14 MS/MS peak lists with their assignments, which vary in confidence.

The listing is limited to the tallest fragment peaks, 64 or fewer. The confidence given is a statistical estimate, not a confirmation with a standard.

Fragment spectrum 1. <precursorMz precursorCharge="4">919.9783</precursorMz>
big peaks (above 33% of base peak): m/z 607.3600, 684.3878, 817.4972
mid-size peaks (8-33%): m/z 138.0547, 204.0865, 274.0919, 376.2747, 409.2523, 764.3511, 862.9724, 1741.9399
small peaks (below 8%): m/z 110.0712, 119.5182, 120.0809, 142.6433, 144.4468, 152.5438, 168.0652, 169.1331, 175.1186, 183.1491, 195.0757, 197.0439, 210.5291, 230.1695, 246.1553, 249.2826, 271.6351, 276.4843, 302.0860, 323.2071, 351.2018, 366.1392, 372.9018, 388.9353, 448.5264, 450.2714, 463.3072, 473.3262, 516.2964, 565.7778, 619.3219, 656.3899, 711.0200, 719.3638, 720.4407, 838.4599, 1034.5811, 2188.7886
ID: (+229.16)-ASAGPAPGPVVTAEGLHPSLPS(+79.97)PTGNSTPLGSSK(+229.16)
P(correct): 40%
Other contenders: (+229.16)-ASAGPAPGPVVTAEGLHPSLPSPTGNST(+79.97)PLGSSK(+229.16) 20%; (+229.16)-ASAGPAPGPVVTAEGLHPS(+79.97)LPSPTGNSTPLGSSK(+229.16) 10%; (+229.16)-ASAGPAPGPVVTAEGLHPSLPSPTGNS(+79.97)TPLGSSK(+229.16) 10%; none of these 20%
The fragments leave the site open.
Marked peaks (best match): 376.2747: y1, 463.3072: y2, 607.3600: y4, 720.4407: y5, 817.4972: y6, 409.2523: y6^2, 516.2964: b4, 684.3878: b6, 838.4599: b8, 1034.5811: b10, 1741.9399: b17, 656.3899: a6, 351.2018: int(PGPV), 450.2714: int(PGPVV), 110.0712: imm H, 230.1695: whole tag

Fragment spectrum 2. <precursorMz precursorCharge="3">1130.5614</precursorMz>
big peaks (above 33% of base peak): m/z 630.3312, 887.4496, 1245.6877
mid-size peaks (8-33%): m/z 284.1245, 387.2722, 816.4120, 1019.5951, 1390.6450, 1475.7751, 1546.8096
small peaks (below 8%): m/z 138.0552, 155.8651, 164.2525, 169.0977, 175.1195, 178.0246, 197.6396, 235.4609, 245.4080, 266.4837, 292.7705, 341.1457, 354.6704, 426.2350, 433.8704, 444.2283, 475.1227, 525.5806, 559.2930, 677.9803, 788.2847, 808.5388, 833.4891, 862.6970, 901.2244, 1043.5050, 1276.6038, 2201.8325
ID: (+229.16)-EEAAWASSSAGNPADGLATEPESVFALDVLR
P(correct): 90%
Other contenders: none found
PTMs: a TMT 6/10/11-plex tag on the N-terminus | Calculated monoisotopic mass: 3388.6626 Da | Mass error: -0.1 ppm | Residues the ladder does not order: E1-A3, S7-G11, P13-L17, T19-E20, P21-E22, S23-V24, F25-D28, V29-L30
Marked peaks: 175.1195: y1, 387.2722: y3, 833.4891: y7, 1019.5951: y9, 1245.6877: y11, 1475.7751: y13, 1546.8096: y14, 559.2930: b3, 630.3312: b4, 816.4120: b5, 887.4496: b6, 1276.6038: b11, 1390.6450: b12, 1043.5050: b8-H2O, 169.0977: int(PA), 284.1245: int(PAD), 341.1457: int(PADG)

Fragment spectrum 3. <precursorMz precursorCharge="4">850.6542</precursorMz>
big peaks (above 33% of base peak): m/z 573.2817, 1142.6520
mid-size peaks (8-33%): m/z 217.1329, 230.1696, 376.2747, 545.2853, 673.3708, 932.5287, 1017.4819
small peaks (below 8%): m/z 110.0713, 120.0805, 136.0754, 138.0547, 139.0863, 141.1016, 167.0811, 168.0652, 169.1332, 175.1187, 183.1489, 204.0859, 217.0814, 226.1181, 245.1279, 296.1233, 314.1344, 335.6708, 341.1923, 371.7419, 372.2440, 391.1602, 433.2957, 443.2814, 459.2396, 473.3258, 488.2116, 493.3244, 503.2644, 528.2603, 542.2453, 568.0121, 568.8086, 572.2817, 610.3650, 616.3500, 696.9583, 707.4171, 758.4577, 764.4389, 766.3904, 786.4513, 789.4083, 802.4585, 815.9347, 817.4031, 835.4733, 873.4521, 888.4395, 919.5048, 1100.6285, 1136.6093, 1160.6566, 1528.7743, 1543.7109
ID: (+229.16)-DGGNPFAEPSELDNPFQDPAVIQHRPS(+79.97)R
P(correct): 85%
Other contenders: (+229.16)-DGGNPFAEPS(+79.97)ELDNPFQDPAVIQHRPSR 5%
The fragments leave the site open.
PTMs: a TMT 6/10/11-plex tag on the N-terminus and phosphorylation on S27 | Calculated monoisotopic mass: 3398.5884 Da | Mass error: -0.2 ppm | Residues the ladder does not order: D1-G3, P5-F6, P9-S27
Marked peaks (best match): 175.1187: y1, 459.2396: b3, 573.2817: b4, 817.4031: b6, 888.4395: b7, 1017.4819: b8, 341.1923: y3-H3PO4, 528.2603: y8-NH3^2, 1142.6520: y10-H3PO4, 545.2853: a4, 789.4083: a6, 217.0814: int(SE), 217.1329: int(PF-CO), 245.1279: int(PF), 296.1233: int(EPS-H2O), 314.1344: int(EPS), 391.1602: int(FQD), 488.2116: int(PFQD), 542.2453: int(PSELD), 110.0713: imm H, 120.0805: imm F, 230.1696: whole tag

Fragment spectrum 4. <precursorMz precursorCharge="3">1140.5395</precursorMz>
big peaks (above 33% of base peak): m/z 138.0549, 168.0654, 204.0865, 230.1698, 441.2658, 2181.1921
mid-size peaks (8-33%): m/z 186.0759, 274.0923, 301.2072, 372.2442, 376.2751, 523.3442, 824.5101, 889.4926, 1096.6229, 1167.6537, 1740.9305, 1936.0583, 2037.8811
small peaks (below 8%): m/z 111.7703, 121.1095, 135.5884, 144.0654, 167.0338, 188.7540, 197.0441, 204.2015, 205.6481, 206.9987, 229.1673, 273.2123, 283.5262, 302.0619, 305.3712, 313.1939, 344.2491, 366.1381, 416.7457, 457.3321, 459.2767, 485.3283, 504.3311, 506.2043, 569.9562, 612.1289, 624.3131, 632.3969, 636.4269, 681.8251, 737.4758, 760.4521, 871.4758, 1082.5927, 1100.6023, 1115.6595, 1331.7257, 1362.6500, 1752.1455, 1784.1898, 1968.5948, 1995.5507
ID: (+229.16)-LTRYS(+79.97)QGDDDGSSSSGGSSVAGSQSTLFK(+229.16)
P(correct): 60%
Other contenders: (+229.16)-LT(+79.97)RYSQGDDDGSSSSGGSSVAGSQSTLFK(+229.16) 30%
The fragments leave the site open.
Marked peaks (best match): 376.2751: y1, 523.3442: y2, 636.4269: y3, 737.4758: y4, 824.5101: y5, 1096.6229: y8, 1167.6537: y9, 416.7457: b5-H3PO4^2, 624.3131: b9-H3PO4^2, 1362.6500: b10-H3PO4, 681.8251: b10-H3PO4^2, 230.1698: whole tag

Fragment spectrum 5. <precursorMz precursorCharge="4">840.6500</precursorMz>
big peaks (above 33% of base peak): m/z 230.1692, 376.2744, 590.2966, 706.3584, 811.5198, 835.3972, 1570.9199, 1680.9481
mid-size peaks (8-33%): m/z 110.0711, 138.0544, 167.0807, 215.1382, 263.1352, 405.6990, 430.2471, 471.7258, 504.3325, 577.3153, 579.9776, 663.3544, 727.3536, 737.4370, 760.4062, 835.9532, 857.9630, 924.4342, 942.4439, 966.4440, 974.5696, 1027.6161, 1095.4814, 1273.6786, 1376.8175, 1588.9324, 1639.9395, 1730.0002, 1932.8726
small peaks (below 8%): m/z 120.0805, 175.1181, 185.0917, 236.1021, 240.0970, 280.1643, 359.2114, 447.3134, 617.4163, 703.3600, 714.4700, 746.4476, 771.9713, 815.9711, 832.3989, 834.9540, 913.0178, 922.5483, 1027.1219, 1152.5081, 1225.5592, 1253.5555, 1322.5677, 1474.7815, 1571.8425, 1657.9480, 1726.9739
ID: (+229.16)-EAFEEMEGTS(+79.97)PSSPPPSGVRS(+79.97)PPGLAK(+229.16)
P(correct): 40%
Other contenders: (+229.16)-EAFEEMEGTSPSS(+79.97)PPPSGVRS(+79.97)PPGLAK(+229.16) 20%; (+229.16)-EAFEEMEGTS(+79.97)PSSPPPS(+79.97)GVRSPPGLAK(+229.16) 15%; (+229.16)-EAFEEMEGTSPS(+79.97)SPPPSGVRS(+79.97)PPGLAK(+229.16) 10%; none of these 15%
The fragments leave the site open.
Marked peaks (best match): 376.2744: y1, 447.3134: y2, 617.4163: y4, 714.4700: y5, 811.5198: y6, 1474.7815: y12, 1571.8425: y13, 834.9540: y14^2, 359.2114: b1, 430.2471: b2, 577.3153: b3, 706.3584: b4, 835.3972: b5, 966.4440: b6, 1095.4814: b7, 1152.5081: b8, 1253.5555: b9, 1273.6786: y10-NH3, 1376.8175: y12-H3PO4, 737.4370: y13-H3PO4^2, 1570.9199: y14-H3PO4, 1657.9480: y15-H3PO4, 1322.5677: b10-H3PO4, 1225.5592: a9, 167.0807: int(PS-H2O), 185.0917: int(PS), 120.0805: imm F, 230.1692: whole tag

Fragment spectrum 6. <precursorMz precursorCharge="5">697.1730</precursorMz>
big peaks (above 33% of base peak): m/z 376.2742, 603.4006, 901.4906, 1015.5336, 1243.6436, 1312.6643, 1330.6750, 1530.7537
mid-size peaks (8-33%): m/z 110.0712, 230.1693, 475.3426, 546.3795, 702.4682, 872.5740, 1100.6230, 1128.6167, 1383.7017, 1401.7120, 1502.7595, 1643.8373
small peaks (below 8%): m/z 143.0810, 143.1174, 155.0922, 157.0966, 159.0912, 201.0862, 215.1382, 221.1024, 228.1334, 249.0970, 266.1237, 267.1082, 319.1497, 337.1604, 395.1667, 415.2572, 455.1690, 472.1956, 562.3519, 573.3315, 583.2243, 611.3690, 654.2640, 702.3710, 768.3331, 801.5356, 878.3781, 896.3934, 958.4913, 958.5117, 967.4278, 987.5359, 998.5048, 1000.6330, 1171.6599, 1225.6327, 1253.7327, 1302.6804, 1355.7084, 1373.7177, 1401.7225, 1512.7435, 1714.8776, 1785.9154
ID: (+229.16)-RLEASDGGLDSAELAAELGMEHQAVVGAVK(+229.16)
P(correct): 99%
Other contenders: none found
PTMs: a TMT 6/10/11-plex tag on the N-terminus and a TMT 6/10/11-plex tag on K30 | Calculated monoisotopic mass: 3480.8288 Da | Mass error: -0.1 ppm | Residues the ladder does not order: R1-D6, E17-H22
Marked peaks: 376.2742: y1, 475.3426: y2, 546.3795: y3, 603.4006: y4, 702.4682: y5, 801.5356: y6, 872.5740: y7, 1000.6330: y8, 901.4906: b6, 958.5117: b7, 1015.5336: b8, 1128.6167: b9, 1243.6436: b10, 1330.6750: b11, 1401.7120: b12, 1530.7537: b13, 1643.8373: b14, 1714.8776: b15, 1785.9154: b16, 611.3690: b3-NH3, 998.5048: b8-NH3, 1225.6327: b10-H2O, 1312.6643: b11-H2O, 1383.7017: b12-H2O, 1512.7435: b13-H2O, 987.5359: a8, 1100.6230: a9, 1302.6804: a11, 1373.7177: a12, 1502.7595: a13, 143.0810: int(AA), 157.0966: int(VG), 201.0862: int(EA), 228.1334: int(GGL), 249.0970: int(EH-H2O), 266.1237: int(HQ), 267.1082: int(EH), 337.1604: int(HQA), 395.1667: int(EHQ), 455.1690: int(GMEH), 110.0712: imm H, 230.1693: whole tag

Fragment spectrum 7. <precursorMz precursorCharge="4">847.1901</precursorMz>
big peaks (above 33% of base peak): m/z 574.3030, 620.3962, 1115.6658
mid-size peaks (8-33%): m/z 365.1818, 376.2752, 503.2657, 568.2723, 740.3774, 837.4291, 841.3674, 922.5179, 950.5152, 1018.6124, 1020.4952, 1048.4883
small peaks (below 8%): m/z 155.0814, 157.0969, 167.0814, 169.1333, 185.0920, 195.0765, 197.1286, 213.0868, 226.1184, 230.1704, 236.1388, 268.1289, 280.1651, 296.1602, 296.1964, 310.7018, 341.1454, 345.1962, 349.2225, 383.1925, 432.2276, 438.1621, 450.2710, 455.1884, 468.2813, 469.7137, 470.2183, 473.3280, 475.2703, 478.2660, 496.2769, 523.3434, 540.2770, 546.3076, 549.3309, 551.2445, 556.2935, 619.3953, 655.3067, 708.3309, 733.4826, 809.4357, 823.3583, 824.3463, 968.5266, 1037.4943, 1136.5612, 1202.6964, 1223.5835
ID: (+229.16)-DSAAPS(+79.97)PIPGADNLSADPVVSPPTSIPFK(+229.16)
P(correct): 99%
Other contenders: none found
PTMs: a TMT 6/10/11-plex tag on the N-terminus, phosphorylation on S6 and a TMT 6/10/11-plex tag on K29 | Calculated monoisotopic mass: 3384.7260 Da | Mass error: +1.6 ppm | Residues the ladder does not order: P5-I8, P9-V20, P23-S25
Marked peaks: 376.2752: y1, 523.3434: y2, 620.3962: y3, 310.7018: y3^2, 733.4826: y4, 1018.6124: y7, 1115.6658: y8, 1202.6964: y9, 345.1962: b1, 432.2276: b2, 503.2657: b3, 574.3030: b4, 1048.4883: b8, 549.3309: y8-H2O^2, 556.2935: b4-H2O, 740.3774: b6-H3PO4, 837.4291: b7-H3PO4, 950.5152: b8-H3PO4, 475.2703: a3, 546.3076: a4, 1020.4952: a8, 155.0814: int(PG), 157.0969: int(SP-CO), 167.0814: int(SP-H2O), 169.1333: int(PV-CO), 185.0920: int(SP), 197.1286: int(PV), 213.0868: int(DP), 226.1184: int(PGA), 296.1602: int(PPT), 296.1964: int(PVV), 341.1454: int(PGAD), 383.1925: int(ADPV), 455.1884: int(PGADN), 496.2769: int(PPTSI), 568.2723: int(PGADNL), 230.1704: whole tag

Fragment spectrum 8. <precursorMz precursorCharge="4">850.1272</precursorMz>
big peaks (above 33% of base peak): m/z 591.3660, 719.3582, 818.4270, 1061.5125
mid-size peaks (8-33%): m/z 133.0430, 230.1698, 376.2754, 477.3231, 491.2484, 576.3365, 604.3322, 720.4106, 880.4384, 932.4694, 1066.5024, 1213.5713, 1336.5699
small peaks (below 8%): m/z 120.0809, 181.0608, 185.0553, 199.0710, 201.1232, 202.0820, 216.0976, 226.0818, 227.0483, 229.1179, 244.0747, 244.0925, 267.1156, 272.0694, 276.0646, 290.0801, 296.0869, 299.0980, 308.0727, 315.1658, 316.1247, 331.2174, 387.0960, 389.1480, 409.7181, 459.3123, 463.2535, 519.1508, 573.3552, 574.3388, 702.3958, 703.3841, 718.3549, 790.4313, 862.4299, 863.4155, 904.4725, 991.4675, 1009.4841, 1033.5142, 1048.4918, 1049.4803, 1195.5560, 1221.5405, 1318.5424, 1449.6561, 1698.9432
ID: (+229.16)-TC(+57.02)IDVNEC(+57.02)DLNSNIC(+57.02)M(+15.99)FGEC(+57.02)ENTK(+229.16)
P(correct): 99%
Other contenders: none found
PTMs: a TMT 6/10/11-plex tag on the N-terminus, carbamidomethylation on C2, carbamidomethylation on C8, carbamidomethylation on C15, oxidation on M16, carbamidomethylation on C20 and a TMT 6/10/11-plex tag on K24 | Calculated monoisotopic mass: 3396.4806 Da | Mass error: -0.3 ppm | Residues the ladder does not order: N11-M16
Marked peaks: 376.2754: y1, 477.3231: y2, 591.3660: y3, 720.4106: y4, 880.4384: y5, 1009.4841: y6, 1066.5024: y7, 1213.5713: y8, 331.2174: b1, 491.2484: b2, 604.3322: b3, 719.3582: b4, 818.4270: b5, 932.4694: b6, 1061.5125: b7, 1221.5405: b8, 1336.5699: b9, 1449.6561: b10, 459.3123: y2-H2O, 573.3552: y3-H2O, 574.3388: y3-NH3, 702.3958: y4-H2O, 703.3841: y4-NH3, 862.4299: y5-H2O, 863.4155: y5-NH3, 991.4675: y6-H2O, 1048.4918: y7-H2O, 1049.4803: y7-NH3, 1195.5560: y8-H2O, 463.2535: a2, 576.3365: a3, 790.4313: a5, 904.4725: a6, 1033.5142: a7, 201.1232: int(ID-CO), 202.0820: int(NS), 216.0976: int(NT), 226.0818: int(NE-H2O), 229.1179: int(ID), 244.0925: int(NE), 272.0694: int(EC(+57.02)-H2O), 276.0646: int(C(+57.02)D), 290.0801: int(EC(+57.02)), 308.0727: int(C(+57.02)M(+15.99)), 315.1658: int(LNS), 316.1247: int(NSN), 389.1480: int(C(+57.02)ID), 519.1508: int(NEC(+57.02)D), 120.0809: imm F, 133.0430: imm C(cam), 230.1698: whole tag

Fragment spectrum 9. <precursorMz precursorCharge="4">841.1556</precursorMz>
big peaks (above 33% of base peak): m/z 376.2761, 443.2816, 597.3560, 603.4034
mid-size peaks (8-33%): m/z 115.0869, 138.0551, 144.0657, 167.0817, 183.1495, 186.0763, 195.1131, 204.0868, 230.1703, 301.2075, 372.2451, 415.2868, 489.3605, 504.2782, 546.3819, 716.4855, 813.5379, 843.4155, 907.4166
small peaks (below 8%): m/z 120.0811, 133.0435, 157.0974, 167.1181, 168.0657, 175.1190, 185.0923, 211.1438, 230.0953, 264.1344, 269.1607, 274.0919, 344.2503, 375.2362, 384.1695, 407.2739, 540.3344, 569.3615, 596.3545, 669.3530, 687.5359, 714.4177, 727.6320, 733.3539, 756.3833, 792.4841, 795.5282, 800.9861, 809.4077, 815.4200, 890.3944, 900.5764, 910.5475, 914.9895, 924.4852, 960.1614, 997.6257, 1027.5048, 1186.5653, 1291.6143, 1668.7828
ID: (+229.16)-M(+15.99)QNNSSPSISPNTSFTSDGS(+79.97)PSPLGGIK(+229.16)
P(correct): 45%
Other contenders: (+229.16)-M(+15.99)QNNSSPSISPNTS(+79.97)FTSDGSPSPLGGIK(+229.16) 10%; (+229.16)-M(+15.99)QNNSSPSISPNTSFTS(+79.97)DGSPSPLGGIK(+229.16) 10%; (+229.16)-M(+15.99)QNNSSPSISPNTSFT(+79.97)SDGSPSPLGGIK(+229.16) 5%; none of these 30%
The fragments leave the site open.
Marked peaks (best match): 376.2761: y1, 489.3605: y2, 546.3819: y3, 603.4034: y4, 716.4855: y5, 813.5379: y6, 407.2739: y6^2, 900.5764: y7, 997.6257: y8, 733.3539: b4, 907.4166: b6, 1291.6143: b10, 669.3530: b4-CH4SO, 756.3833: b5-CH4SO, 843.4155: b6-CH4SO, 890.3944: b6-NH3, 1027.5048: b8-CH4SO, 1186.5653: b9-H2O, 120.0811: imm F, 230.1703: whole tag

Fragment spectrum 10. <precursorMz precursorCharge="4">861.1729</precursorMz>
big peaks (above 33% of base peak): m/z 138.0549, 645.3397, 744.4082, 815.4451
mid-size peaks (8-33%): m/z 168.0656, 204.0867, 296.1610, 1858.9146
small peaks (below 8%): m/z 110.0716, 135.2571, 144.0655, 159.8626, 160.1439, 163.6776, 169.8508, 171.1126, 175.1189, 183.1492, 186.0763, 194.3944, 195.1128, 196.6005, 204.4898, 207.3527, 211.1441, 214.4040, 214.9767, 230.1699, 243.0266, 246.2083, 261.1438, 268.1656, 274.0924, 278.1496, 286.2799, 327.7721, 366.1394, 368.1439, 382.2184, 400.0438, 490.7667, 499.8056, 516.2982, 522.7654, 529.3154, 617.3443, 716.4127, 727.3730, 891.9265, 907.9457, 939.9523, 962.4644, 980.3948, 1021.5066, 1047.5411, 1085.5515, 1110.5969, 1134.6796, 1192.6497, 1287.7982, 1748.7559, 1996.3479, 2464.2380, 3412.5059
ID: (+229.16)-GTQEVAPPTPLTPTSHTANTS(+79.97)PRPVSGM(+15.99)ER
P(correct): 20%
Other contenders: (+229.16)-GTQEVAPPTPLT(+79.97)PTSHTANTSPRPVSGM(+15.99)ER 20%; (+229.16)-GTQEVAPPTPLTPTS(+79.97)HTANTSPRPVSGM(+15.99)ER 10%; none of these 50%
The fragments leave the site open.
Marked peaks (best match): 175.1189: y1, 522.7654: y9^2, 516.2982: b3, 645.3397: b4, 744.4082: b5, 815.4451: b6, 1110.5969: b9, 727.3730: y7-CH4SO, 490.7667: y9-CH4SO^2, 617.3443: a4, 716.4127: a5, 171.1126: int(VA), 183.1492: int(PL-CO), 195.1128: int(PP), 211.1441: int(PL), 268.1656: int(VAP), 278.1496: int(PPT-H2O), 296.1610: int(PPT), 110.0716: imm H, 230.1699: whole tag

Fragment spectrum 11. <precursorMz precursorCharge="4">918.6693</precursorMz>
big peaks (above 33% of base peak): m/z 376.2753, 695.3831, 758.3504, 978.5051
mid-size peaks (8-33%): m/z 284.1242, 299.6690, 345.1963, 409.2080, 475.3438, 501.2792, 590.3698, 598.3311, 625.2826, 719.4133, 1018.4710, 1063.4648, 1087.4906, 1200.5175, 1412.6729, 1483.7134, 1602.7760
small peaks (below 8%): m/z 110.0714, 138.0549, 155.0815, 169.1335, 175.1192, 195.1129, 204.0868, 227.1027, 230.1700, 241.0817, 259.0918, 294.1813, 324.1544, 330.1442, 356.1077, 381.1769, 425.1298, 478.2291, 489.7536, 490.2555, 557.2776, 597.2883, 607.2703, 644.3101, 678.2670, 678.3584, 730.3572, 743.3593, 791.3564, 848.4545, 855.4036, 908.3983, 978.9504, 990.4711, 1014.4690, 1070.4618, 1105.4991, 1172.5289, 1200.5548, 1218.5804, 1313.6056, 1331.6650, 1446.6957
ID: (+229.16)-DPDSNPYSLLDTS(+79.97)EPEPPVDSEPGEPPPASAR
P(correct): 65%
Other contenders: (+229.16)-DPDSNPYSLLDT(+79.97)SEPEPPVDSEPGEPPPASAR 30%; (+229.16)-DPDSNPYSLLDTSEPEPPVDS(+79.97)EPGEPPPASAR 5%
The fragments leave the site open.
Marked peaks (best match): 175.1192: y1, 501.2792: y5, 598.3311: y6, 299.6690: y6^2, 695.3831: y7, 978.5051: y10, 489.7536: y10^2, 1602.7760: y16, 345.1963: b1, 557.2776: b3, 644.3101: b4, 758.3504: b5, 855.4036: b6, 1018.4710: b7, 1105.4991: b8, 1218.5804: b9, 1331.6650: b10, 1446.6957: b11, 678.3584: y7-NH3, 1087.4906: b8-H2O, 730.3572: a5, 990.4711: a7, 155.0815: int(PG), 195.1129: int(PP), 227.1027: int(EP), 284.1242: int(EPG), 294.1813: int(PPV), 324.1544: int(PEP), 381.1769: int(PGEP), 409.2080: int(PPVD), 478.2291: int(PGEPP), 625.2826: int(PPVDSE), 230.1700: whole tag, 490.2555: y10^2 13C

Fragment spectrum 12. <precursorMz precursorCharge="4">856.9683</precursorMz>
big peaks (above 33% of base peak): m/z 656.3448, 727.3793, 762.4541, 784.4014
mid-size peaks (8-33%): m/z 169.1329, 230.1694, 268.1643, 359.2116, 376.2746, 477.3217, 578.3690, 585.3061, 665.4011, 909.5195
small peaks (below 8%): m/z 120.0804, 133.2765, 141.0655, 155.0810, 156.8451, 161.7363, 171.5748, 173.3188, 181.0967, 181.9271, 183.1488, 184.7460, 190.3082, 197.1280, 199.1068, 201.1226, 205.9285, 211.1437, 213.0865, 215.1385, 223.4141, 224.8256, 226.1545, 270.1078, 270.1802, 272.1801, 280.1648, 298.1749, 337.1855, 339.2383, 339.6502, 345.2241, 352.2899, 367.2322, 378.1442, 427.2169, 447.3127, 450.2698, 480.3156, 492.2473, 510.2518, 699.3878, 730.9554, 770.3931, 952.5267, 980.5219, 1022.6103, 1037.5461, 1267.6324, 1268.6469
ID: (+229.16)-EPEAAGPVGTEPTVETLEPLGVLFPSTTK(+229.16)
P(correct): 99%
Other contenders: none found
PTMs: a TMT 6/10/11-plex tag on the N-terminus and a TMT 6/10/11-plex tag on K29 | Calculated monoisotopic mass: 3423.8431 Da | Mass error: +0.3 ppm | Residues the ladder does not order: P2-E3, P7-V8, T10-E11, P12-V22
Marked peaks: 376.2746: y1, 477.3217: y2, 578.3690: y3, 665.4011: y4, 762.4541: y5, 909.5195: y6, 1022.6103: y7, 359.2116: b1, 585.3061: b3, 656.3448: b4, 727.3793: b5, 784.4014: b6, 980.5219: b8, 1037.5461: b9, 1267.6324: b11, 699.3878: a5, 952.5267: a8, 155.0810: int(GP), 169.1329: int(PV-CO), 181.0967: int(PT-H2O), 183.1488: int(PL-CO), 197.1280: int(PV), 199.1068: int(PT), 201.1226: int(TV), 211.1437: int(PL), 215.1385: int(TL), 268.1643: int(PLG), 270.1802: int(LGV), 280.1648: int(PTV-H2O), 298.1749: int(PTV), 367.2322: int(PLGV), 427.2169: int(EPTV), 480.3156: int(PLGVL), 120.0804: imm F, 230.1694: whole tag

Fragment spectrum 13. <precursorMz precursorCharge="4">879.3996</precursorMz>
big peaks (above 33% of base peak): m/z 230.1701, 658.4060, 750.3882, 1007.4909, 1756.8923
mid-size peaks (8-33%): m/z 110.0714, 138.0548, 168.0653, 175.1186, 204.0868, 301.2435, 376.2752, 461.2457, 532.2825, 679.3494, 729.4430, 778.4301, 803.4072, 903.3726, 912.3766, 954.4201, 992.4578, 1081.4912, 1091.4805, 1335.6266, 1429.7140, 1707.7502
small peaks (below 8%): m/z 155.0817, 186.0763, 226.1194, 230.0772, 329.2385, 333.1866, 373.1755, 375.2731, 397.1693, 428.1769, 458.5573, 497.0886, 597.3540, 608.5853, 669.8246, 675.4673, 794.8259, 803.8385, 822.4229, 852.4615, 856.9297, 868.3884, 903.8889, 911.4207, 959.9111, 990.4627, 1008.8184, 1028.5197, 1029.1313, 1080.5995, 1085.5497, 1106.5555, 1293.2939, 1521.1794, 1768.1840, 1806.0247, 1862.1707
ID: (+229.16)-S(+79.97)TSAGSTPTHC(+57.02)PQDSLSGVGGDVQEAFAQGTR
P(correct): 65%
Other contenders: (+229.16)-STS(+79.97)AGSTPTHC(+57.02)PQDSLSGVGGDVQEAFAQGTR 10%; (+229.16)-ST(+79.97)SAGSTPTHC(+57.02)PQDSLSGVGGDVQEAFAQGTR 10%; none of these 15%
The fragments leave the site open.
Marked peaks (best match): 175.1186: y1, 333.1866: y3, 461.2457: y4, 532.2825: y5, 679.3494: y6, 750.3882: y7, 1007.4909: y9, 1106.5555: y10, 1335.6266: y13, 397.1693: b1, 912.3766: b15^2, 990.4627: y9-NH3, 803.4072: b7-H3PO4, 903.3726: b15-H2O^2, 959.9111: b16-H2O^2, 230.0772: int(GGD), 428.1769: int(PQDS), 110.0714: imm H, 230.1701: whole tag

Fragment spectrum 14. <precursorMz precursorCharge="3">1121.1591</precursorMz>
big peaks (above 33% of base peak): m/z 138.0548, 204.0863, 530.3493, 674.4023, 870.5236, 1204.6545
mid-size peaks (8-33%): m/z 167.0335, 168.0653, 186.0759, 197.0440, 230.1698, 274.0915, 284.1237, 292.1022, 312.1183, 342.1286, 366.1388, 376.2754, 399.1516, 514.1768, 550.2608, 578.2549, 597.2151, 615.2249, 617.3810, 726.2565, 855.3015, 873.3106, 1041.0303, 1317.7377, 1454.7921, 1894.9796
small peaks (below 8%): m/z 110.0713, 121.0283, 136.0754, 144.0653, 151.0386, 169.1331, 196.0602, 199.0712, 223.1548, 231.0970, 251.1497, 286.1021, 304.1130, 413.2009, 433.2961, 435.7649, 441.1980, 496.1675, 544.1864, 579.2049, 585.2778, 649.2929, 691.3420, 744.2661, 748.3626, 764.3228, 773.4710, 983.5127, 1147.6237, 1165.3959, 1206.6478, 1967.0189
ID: (+42.01)-AS(+79.97)ESDTEEFYDAPEDVHLGGGYPVGSPGK(+229.16)
P(correct): 50%
Other contenders: (+42.01)-ASES(+79.97)DTEEFYDAPEDVHLGGGYPVGSPGK(+229.16) 40%; (+42.01)-ASESDT(+79.97)EEFYDAPEDVHLGGGYPVGSPGK(+229.16) 5%
The fragments leave the site open.
Marked peaks (best match): 376.2754: y1, 433.2961: y2, 530.3493: y3, 617.3810: y4, 674.4023: y5, 773.4710: y6, 870.5236: y7, 435.7649: y7^2, 1147.6237: y10, 1204.6545: y11, 1317.7377: y12, 1454.7921: y13, 1894.9796: y17, 983.5127: y18^2, 1041.0303: y19^2, 312.1183: b3-H3PO4, 399.1516: b4-H3PO4, 514.1768: b5-H3PO4, 615.2249: b6-H3PO4, 744.2661: b7-H3PO4, 873.3106: b8-H3PO4, 223.1548: int(HL-CO), 231.0970: int(TE), 251.1497: int(HL), 284.1237: int(DAP), 286.1021: int(SDT-H2O), 304.1130: int(SDT), 342.1286: int(PED), 441.1980: int(PEDV), 578.2549: int(PEDVH), 691.3420: int(PEDVHL), 110.0713: imm H, 136.0754: imm Y, 230.1698: whole tag

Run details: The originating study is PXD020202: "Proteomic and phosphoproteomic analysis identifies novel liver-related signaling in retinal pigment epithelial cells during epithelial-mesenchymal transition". Sample origin: Homo sapiens. Digestion: trypsin. Measurements were performed with Q Exactive as the instrument. These are deconvoluted peaks, so an ion of higher charge, the precursor included, can appear at its 1+ m/z.